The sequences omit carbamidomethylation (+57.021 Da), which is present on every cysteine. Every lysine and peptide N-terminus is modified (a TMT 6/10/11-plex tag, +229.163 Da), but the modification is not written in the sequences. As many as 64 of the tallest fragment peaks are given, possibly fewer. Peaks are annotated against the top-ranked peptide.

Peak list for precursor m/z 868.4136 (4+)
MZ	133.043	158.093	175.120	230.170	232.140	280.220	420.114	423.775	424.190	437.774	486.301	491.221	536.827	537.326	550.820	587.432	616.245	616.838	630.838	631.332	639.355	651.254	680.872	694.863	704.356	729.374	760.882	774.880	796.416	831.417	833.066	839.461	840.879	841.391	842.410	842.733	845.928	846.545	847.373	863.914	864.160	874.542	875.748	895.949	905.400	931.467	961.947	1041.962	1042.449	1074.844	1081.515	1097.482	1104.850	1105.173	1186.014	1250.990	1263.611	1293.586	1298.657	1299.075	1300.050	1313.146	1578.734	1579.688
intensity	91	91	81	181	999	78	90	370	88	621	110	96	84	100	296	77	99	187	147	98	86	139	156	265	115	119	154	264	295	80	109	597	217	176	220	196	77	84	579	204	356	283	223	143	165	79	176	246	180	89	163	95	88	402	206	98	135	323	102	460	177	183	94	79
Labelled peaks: {"y1 +R": 175.120, "y2 +G": 232.140, "y5 +GSD": 491.221, "y6 +C": 651.254, "y8 +PV": 847.373, "y8^2": 424.190, "y12": 1293.586, "y15^2 +ACR": 840.879, "y16^2 +E": 905.400, "y17^2 +L": 961.947, "y18^2 +C": 1041.962, "y20^2 +CQ": 1186.014, "b1 +K": 587.432, "b4 +TGE": 874.542, "b4^2": 437.774, "b5^2 +P": 486.301, "b6^2 +E": 550.820, "b7^2 +C": 630.838, "b8^2 +Q": 694.863, "b9^2 +C": 774.880, "b10^2 +L": 831.417, "b11^2 +E": 895.949, "b12^2 +A": 931.467, "b17^3": 842.410, "y1-NH3": 158.093, "y19-NH3^2": 1097.482, "a4": 846.545, "prec-H2O^4": 863.914, "prec-NH3^4": 864.160, "imm. C(cam)": 133.043, "intact tag": 230.170}
Shortlist: {"KTGEPECQCLEACRPSYVPVCGSDGR": "99%"}
Calculated monoisotopic mass: 3469.6253 Da | Explained intensity: 55% | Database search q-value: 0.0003 | From protein: Follistatin-related protein 4 (FSTL4, Q6MZW2) | Species: Homo sapiens | Order taken from the database: T2-E4, C13-R14, P15-Y17, P19-V20, G22-D24

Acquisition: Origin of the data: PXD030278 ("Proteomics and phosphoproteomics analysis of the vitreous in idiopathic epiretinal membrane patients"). The sample is from Homo sapiens. The peptides come from proteins digested with trypsin. Run on Orbitrap Exploris 480, fragmented with HCD.